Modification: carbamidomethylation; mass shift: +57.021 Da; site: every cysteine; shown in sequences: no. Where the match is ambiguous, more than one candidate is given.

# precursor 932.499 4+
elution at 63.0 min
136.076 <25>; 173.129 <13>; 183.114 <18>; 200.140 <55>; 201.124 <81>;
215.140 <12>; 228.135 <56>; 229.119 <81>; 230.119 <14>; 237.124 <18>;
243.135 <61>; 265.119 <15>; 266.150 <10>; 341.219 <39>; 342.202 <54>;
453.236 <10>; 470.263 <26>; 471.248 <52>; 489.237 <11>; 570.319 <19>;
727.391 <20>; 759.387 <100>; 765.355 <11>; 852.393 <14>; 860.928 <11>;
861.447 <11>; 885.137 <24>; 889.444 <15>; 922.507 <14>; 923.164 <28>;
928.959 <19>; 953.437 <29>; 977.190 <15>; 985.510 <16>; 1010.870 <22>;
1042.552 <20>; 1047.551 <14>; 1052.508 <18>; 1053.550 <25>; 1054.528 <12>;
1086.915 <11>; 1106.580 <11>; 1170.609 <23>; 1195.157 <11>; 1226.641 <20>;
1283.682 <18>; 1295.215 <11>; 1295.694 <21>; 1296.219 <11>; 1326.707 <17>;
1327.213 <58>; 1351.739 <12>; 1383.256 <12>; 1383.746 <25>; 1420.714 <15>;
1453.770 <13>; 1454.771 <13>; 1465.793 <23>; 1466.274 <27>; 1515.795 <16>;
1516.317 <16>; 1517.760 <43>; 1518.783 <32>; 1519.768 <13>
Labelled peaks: 765.355 (y6); 852.393 (y7 +S); 953.437 (y8 +T); 1052.508 (y9 +V); 1420.714 (y13); 1517.760 (y14 +P); 759.387 (y14²⁺); 928.959 (y17²⁺ +HTT); 985.510 (y18²⁺ +I); 1106.580 (y20²⁺ +Q[+0.9840]I); 1170.609 (y21²⁺ +Q); 1283.682 (y23²⁺ +IL); 1327.213 (y24²⁺ +S); 885.137 (y24³⁺); 1383.746 (y25²⁺ +I); 977.190 (y26³⁺ +Y); 1515.795 (y27²⁺ +T); 1010.870 (y27³⁺); 1053.550 (y28³⁺ +Q); 228.135 (b2 +NL); 341.219 (b3 +L); 470.263 (b4 +E); 889.444 (y8-CH4SO); 1453.770 (y14-CH4SO); 727.391 (y14-CH4SO²⁺); 1351.739 (y25-CH4SO²⁺); 453.236 (b4-NH3); 200.140 (a2); 173.129 (int(IS-CO)); 183.114 (int(IS-H2O)); 201.124 (int(IS)); 215.140 (int(LE-CO)); 229.119 (int(EV)); 237.124 (int(TY-CO)); 243.135 (int(LE)); 265.119 (int(TY)); 266.150 (int(PPA)); 342.202 (int(LEV)); 136.076 (Imm-Y); 1454.771 (y14-CH4SO 13C)
Ranking:
#1 NLLEVQTYISILQQ[+0.9840]IIHTTPPASIVTSGM[+15.9949]REEK [70%]
#2 NLLEVQTYISILQ[+0.9840]QIIHTTPPASIVTSGM[+15.9949]REEK [15%]
#3 something else [15%]
The fragments leave the site open.
From protein: Filensin (BFSP1, Q12934) | Location: 179-211 | Protein's organism: Homo sapiens | Neutral mass: 3725.967 Da

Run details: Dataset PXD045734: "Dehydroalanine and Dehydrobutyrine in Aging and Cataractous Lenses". The sample material stems from Homo sapiens. The sample: material: lens fiber cells; extract: urea-insoluble fraction; lens region: outer nucleus. Enzymatic digestion was performed using trypsin. Spectra from Q Exactive, fragmentation method HCD.